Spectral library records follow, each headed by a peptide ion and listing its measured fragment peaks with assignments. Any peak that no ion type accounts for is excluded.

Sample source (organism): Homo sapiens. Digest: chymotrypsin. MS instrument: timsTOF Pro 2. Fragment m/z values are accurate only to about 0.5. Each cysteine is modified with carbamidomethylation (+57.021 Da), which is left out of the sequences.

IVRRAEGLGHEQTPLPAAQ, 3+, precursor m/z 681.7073
218.15 3 y2
386.23 58 y4
387.24 7 y4 iso1
586.01 13 b16^3
596.36 14 y6 or b5
610.02 9 b11^2
633.37 22 b18^3
676.05 11 parent-H2O^3
697.40 2 y7
724.41 11 y14^2 or b13^2
829.47 100 b15^2
913.51 47 b17^2
949.02 67 b18^2
Probability correct: 0.99

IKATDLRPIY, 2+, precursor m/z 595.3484
242.22 11 b2
313.26 6 b3
392.25 4 y3
504.84 9 b9^2
529.32 7 b5
530.33 13 y4-H2O
538.83 46 y9^2
548.34 4 y4
586.37 9 parent-H2O^2
625.35 2 b6-NH3
661.42 43 y5
662.42 12 y5 iso1
776.44 12 y6
777.44 6 y6 iso1
798.49 7 b7
859.48 2 y7-H2O
877.48 31 y7
930.51 5 y8-H2O
948.51 100 y8
949.51 52 y8 iso1
1076.59 3 y9
Probability correct: 0.99

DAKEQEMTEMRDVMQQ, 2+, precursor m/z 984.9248
275.17 29 y2
444.23 28 b4
701.32 24 b6
776.28 24 y6
907.41 46 y7
911.90 100 b15^2
975.91 38 parent-H2O^2
Probability correct: 0.99